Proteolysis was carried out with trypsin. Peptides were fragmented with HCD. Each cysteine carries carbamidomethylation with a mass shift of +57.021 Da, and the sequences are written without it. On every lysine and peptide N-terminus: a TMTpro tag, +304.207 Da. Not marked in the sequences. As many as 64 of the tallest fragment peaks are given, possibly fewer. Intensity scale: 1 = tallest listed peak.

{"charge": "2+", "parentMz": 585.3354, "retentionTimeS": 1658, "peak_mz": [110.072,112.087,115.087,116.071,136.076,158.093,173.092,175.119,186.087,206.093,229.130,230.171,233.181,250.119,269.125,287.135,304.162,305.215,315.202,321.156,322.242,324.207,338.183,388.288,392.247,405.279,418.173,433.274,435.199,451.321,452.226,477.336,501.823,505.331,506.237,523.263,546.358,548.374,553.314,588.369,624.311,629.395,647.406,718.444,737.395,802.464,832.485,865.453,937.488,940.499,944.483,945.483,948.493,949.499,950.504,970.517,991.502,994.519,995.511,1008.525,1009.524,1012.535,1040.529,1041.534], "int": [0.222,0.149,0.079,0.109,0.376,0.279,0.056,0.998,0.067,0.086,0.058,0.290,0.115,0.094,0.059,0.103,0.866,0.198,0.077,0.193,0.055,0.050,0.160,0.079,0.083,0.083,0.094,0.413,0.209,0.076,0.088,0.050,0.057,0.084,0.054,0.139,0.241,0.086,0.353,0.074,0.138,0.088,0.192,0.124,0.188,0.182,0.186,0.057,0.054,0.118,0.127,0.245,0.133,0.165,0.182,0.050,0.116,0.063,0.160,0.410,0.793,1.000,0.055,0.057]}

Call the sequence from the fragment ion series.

The 2+ precursor ion, m/z 585.3354, has neutral mass 1168.656 Da.

y ladder, read from the C-terminal end, beginning with water plus a proton (19.018):
y1 175.119: +156.101 = R
y2 338.183: +163.064 = Y
y3 452.226: +114.043 = N
y4 523.263: +71.037 = A
y5 624.311: +101.048 = T
y6 737.395: +113.084 = L/I
From the last y ion up to MH+: 432.27 = Q with the terminal +304.21

b series read N-terminus first; origin at a proton (1.007):
b1 433.274: +432.267 = Q with the terminal +304.21
b2 546.358: +113.084 = L/I
b3 647.406: +101.048 = T
b4 718.444: +71.038 = A
b5 832.485: +114.041 = N
The gap from the last b ion to the whole peptide (MH+, less water) is 319.17, which corresponds to a gap consistent with R + Y

So the match is QLTANYR, and its mass works out to 1168.653 Da. Note that the steps do not separate L from I.

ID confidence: 0.99
Labelled peaks: imm(R-NH3) = 112.087 | imm(Y) = 136.076 | y1-NH3 = 158.093 | y1 = 175.119 | TAN-H2O internal = 269.125 | TAN internal = 287.135 | cleaved tag = 305.215 | y2-NH3 = 321.156 | y2 = 338.183 | a1 = 405.279 | b1 = 433.274 | y3-NH3 = 435.199 | y3 = 452.226 | y4-NH3 = 506.237 | y4 = 523.263 | b2 = 546.358 | y5 = 624.311 | b3-H2O = 629.395 | b3 = 647.406 | b4 = 718.444 | y6 = 737.395 | b5 = 832.485